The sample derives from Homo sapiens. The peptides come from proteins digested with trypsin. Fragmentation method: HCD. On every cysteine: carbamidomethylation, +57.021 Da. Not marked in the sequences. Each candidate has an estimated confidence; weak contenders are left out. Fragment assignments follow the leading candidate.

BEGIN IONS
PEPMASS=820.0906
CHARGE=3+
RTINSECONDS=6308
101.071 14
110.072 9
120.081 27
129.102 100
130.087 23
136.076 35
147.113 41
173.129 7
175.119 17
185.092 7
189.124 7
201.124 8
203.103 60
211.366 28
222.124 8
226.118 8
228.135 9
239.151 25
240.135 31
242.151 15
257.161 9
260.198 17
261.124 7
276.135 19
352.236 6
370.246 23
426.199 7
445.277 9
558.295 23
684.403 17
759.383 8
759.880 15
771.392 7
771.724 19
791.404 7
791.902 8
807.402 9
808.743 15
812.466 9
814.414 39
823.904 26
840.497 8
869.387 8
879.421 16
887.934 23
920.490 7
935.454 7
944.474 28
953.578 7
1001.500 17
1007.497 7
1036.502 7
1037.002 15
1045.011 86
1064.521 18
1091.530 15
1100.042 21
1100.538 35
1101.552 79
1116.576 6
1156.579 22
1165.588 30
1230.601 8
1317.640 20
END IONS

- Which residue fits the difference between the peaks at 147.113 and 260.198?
  Gap 113.085: leucine or isoleucine (L/I), residue mass 113.084.

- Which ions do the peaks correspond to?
  147.113,y1
260.198,y2
445.277,y4
558.295,y10^2
1230.601,y11
1317.640,y12
759.383,y14^2
823.904,y15^2
887.934,y16^2
944.474,y17^2
1001.500,y18^2
1045.011,y19^2
1101.552,y20^2
1165.588,y21^2
257.161,b2
370.246,b3
684.403,b6
812.466,b7
1007.497,b18^2
1064.521,b19^2
1100.042,b20^2
1156.579,b21^2
129.102,y1-H2O
130.087,y1-NH3
879.421,y16-NH3^2
1036.502,y19-NH3^2
239.151,b2-H2O
240.135,b2-NH3
120.081,b2-H2O^2
352.236,b3-H2O
1091.530,b20-NH3^2
814.414,precursor-NH3^3
173.129,int(IS-CO)
201.124,int(IS)
228.135,int(NL)
242.151,int(QI)
101.071,imm(Q)
1037.002,y19-NH3^2 13C
1100.538,b20^2 13C

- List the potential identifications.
  1) KQISNLQQ[Deamidated]SISDAEQRGENALK - high, 98%

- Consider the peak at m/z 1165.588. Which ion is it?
  m/z 1165.588: y21^2, the last 21 residues (QISNLQQSISDAEQRGENALK), charge 2+.

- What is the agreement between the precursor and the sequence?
  Calculated m/z 820.0893 implies an error of +1.6 ppm.

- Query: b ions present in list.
  b2, b3, b6, b7, b18, b19, b20 and b21.